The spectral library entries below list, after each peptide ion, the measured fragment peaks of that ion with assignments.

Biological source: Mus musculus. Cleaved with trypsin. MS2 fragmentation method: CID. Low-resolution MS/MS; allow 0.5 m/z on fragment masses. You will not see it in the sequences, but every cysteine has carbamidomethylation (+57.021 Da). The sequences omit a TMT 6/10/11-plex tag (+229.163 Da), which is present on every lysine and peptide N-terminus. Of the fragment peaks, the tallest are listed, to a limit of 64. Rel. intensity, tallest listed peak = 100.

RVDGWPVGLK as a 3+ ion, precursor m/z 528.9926
mz:263.1 int:3
mz:300.7 int:22 [b3²⁺]
mz:329.2 int:4
mz:366.6 int:5
mz:371.8 int:7 [y5²⁺]
mz:376.2 int:8 [y1]
mz:380.3 int:3
mz:408.2 int:4
mz:422.3 int:13 [b5²⁺]
mz:428.3 int:7
mz:440.8 int:3
mz:448.7 int:3
mz:470.7 int:17 [b6²⁺]
mz:471.3 int:4
mz:472.1 int:3
mz:479.5 int:4
mz:485.3 int:8 [b2]
mz:489.2 int:3 [y2]
mz:492.2 int:12
mz:493.6 int:8 [y7²⁺]
mz:494.3 int:6
mz:495.0 int:5
mz:496.1 int:3
mz:498.3 int:4
mz:501.3 int:7
mz:502.3 int:6
mz:503.0 int:4
mz:503.9 int:17
mz:506.3 int:11
mz:507.3 int:5
mz:508.2 int:100
mz:509.3 int:4
mz:511.4 int:17 [b7-H2O²⁺]
mz:514.2 int:14
mz:515.7 int:3
mz:519.6 int:12
mz:520.3 int:37 [b7²⁺]
mz:523.1 int:11 [precursor-H2O³⁺]
mz:535.9 int:3
mz:541.0 int:4
mz:546.3 int:23 [y3]
mz:547.3 int:3 [y3 isotope]
mz:548.7 int:6 [b8²⁺]
mz:569.7 int:8
mz:598.5 int:4
mz:599.9 int:3
mz:602.7 int:5
mz:605.2 int:3
mz:621.6 int:29
mz:645.2 int:6
mz:646.1 int:3
mz:647.3 int:4
mz:654.5 int:3
mz:659.2 int:3
mz:671.3 int:6
mz:672.0 int:4
mz:713.4 int:3
mz:714.3 int:7
mz:715.0 int:5
mz:715.8 int:3
mz:742.3 int:10 [y5]
mz:826.2 int:3
mz:843.3 int:7
mz:985.3 int:6
Certainty: 99%

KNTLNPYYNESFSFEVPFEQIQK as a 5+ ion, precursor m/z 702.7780
mz:309.2 int:6 [y3²⁺]
mz:376.2 int:23 [y1]
mz:456.2 int:5
mz:490.2 int:8
mz:502.0 int:8
mz:504.2 int:37 [y2]
mz:505.3 int:10 [y2 isotope]
mz:506.6 int:5
mz:515.2 int:8 [b5²⁺]
mz:559.9 int:76 [y7²⁺]
mz:566.0 int:23
mz:577.2 int:18
mz:589.0 int:18
mz:595.0 int:19
mz:603.5 int:6
mz:609.4 int:32 [y8²⁺]
mz:615.1 int:6
mz:617.2 int:6 [y3]
mz:638.0 int:40
mz:638.7 int:9
mz:644.5 int:7
mz:645.4 int:14 [b7²⁺]
mz:653.1 int:10
mz:667.1 int:25
mz:672.9 int:28
mz:674.0 int:50 [y9²⁺]
mz:676.7 int:6
mz:684.8 int:5
mz:685.5 int:14
mz:687.8 int:8
mz:690.2 int:16
mz:691.2 int:14
mz:694.0 int:7
mz:696.6 int:34
mz:710.7 int:5
mz:714.0 int:6
mz:716.2 int:30
mz:724.3 int:7
mz:726.7 int:10
mz:747.1 int:14
mz:747.8 int:25
mz:748.8 int:5
mz:752.4 int:25
mz:759.1 int:6
mz:765.3 int:100
mz:784.1 int:11 [b9²⁺]
mz:790.9 int:46 [y11²⁺]
mz:792.1 int:8
mz:798.2 int:66
mz:808.5 int:8
mz:809.2 int:12
mz:848.2 int:6
mz:848.8 int:8
mz:864.7 int:9 [y12²⁺]
mz:881.5 int:5
mz:882.6 int:10
mz:883.5 int:10
mz:891.7 int:13
mz:907.8 int:6
mz:965.5 int:26 [b12²⁺]
mz:1000.5 int:8
mz:1003.1 int:9
mz:1146.9 int:5
mz:1196.6 int:14 [b16²⁺]
Certainty: 99%

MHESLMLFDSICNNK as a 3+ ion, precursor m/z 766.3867
mz:376.1 int:19 [y1]
mz:382.7 int:9 [y4²⁺]
mz:447.2 int:14
mz:451.1 int:39
mz:479.6 int:12 [b6²⁺]
mz:490.2 int:16 [y2]
mz:494.2 int:8
mz:536.1 int:25 [b7²⁺]
mz:536.8 int:5
mz:604.3 int:20 [y3]
mz:605.2 int:7 [y3 isotope]
mz:609.9 int:23 [b8²⁺]
mz:613.2 int:5
mz:640.9 int:31
mz:649.8 int:17
mz:667.2 int:43 [b9²⁺]
mz:674.7 int:6
mz:681.2 int:6
mz:690.0 int:5
mz:697.2 int:9
mz:697.8 int:51
mz:699.2 int:100
mz:701.8 int:64 [b10-H2O²⁺]
mz:710.7 int:28 [b10²⁺]
mz:722.1 int:6
mz:730.5 int:6
mz:738.1 int:8
mz:739.2 int:5
mz:740.1 int:4
mz:743.1 int:4
mz:744.1 int:12
mz:744.8 int:5
mz:745.6 int:5
mz:746.2 int:10 [y4-H2O]
mz:747.3 int:37
mz:750.6 int:4
mz:753.4 int:16
mz:754.6 int:24
mz:755.5 int:28
mz:758.2 int:52 [b11-H2O²⁺]
mz:760.5 int:16 [precursor-H2O³⁺]
mz:794.2 int:4
mz:847.2 int:27 [b12²⁺]
mz:847.9 int:12
mz:868.1 int:7
mz:877.1 int:4
mz:901.3 int:55
mz:904.2 int:73 [b13²⁺]
mz:911.0 int:7
mz:926.3 int:32
mz:947.5 int:4
mz:952.5 int:4 [b14-H2O²⁺]
mz:958.3 int:5 [b6]
mz:961.2 int:25 [b14²⁺]
mz:961.9 int:9
mz:964.2 int:6
mz:970.0 int:8
mz:1000.2 int:9
mz:1026.4 int:5
mz:1062.2 int:4
mz:1079.1 int:5
mz:1080.1 int:4
mz:1376.6 int:4
mz:1397.6 int:14
Certainty: 99%